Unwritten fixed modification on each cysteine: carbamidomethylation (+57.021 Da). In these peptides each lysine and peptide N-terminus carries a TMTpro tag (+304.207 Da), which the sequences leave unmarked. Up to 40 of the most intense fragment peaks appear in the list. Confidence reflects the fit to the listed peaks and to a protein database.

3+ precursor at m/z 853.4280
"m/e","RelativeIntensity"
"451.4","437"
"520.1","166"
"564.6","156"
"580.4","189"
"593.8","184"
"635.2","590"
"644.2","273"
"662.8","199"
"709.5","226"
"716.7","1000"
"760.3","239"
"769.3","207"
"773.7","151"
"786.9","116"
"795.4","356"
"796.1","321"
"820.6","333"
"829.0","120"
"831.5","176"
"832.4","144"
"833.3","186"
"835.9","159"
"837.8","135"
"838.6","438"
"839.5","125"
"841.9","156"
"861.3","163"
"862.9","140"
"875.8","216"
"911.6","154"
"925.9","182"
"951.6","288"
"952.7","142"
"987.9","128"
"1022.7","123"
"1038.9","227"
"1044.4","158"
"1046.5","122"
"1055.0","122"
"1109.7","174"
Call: LATTALYFTYSALEEEM(ox)ER
Confidence: 0.99
Close rivals: none
Modified residues: oxidation on M17; Calculated mass: 2557.2583 Da; Precursor mass error: +1.5 ppm; Intensity explained: 59%; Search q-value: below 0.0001; Source protein: Heme oxygenase 2 (HMOX2, P30519); Position in protein: 69-87; Species: Homo sapiens; Observed mass: 2557.262 Da; Order not shown by the fragments: L1-L6, F8-T9, M17-R19
Interpreted peaks:
451.4	y3
580.4	y4
709.5	y5
838.6	y6
951.6	y7
1022.7	y8
1109.7	y9
875.8	b6
1038.9	b7
644.2	b9²⁺
769.3	b11²⁺
861.3	b13²⁺
1055.0	b16²⁺
635.2	b9-H2O²⁺
716.7	b10-H2O²⁺
760.3	b11-H2O²⁺
925.9	b14²⁺ or y15-H2O²⁺
839.5	y6 isotope
952.7	y7 isotope

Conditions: Sampled organism(s): Homo sapiens. The study maps protein targets of stereochemically defined, alkyne-tagged tryptoline acrylamide electrophiles (stereoprobes) in human cancer cells. It combines protein-directed and cysteine-directed activity-based protein profiling of compound-treated cells. Each run appears to combine several compound treatments in one multiplexed sample. Sample conditions: strain: Ramos; material: cells. enzyme=trypsin. Frag. method: CID. Fragments were measured at unit resolution, so match them within 0.5 m/z.